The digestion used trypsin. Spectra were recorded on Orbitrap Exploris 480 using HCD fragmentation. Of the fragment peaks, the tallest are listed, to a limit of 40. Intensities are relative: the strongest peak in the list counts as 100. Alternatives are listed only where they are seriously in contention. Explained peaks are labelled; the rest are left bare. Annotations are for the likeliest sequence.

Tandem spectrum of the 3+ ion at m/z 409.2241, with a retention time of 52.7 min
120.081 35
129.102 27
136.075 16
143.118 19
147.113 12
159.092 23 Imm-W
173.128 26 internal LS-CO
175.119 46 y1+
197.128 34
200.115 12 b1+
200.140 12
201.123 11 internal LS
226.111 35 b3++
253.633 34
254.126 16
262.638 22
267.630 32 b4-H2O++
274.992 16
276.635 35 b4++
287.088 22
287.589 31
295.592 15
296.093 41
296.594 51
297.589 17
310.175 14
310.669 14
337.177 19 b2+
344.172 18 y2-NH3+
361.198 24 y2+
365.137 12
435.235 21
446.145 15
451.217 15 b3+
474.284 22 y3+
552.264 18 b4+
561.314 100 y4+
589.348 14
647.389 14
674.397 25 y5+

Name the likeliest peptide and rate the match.
- (carb)-RHNTLSLWR: 0.85
- other: 0.15

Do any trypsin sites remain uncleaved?
Uncut after R1; total 1.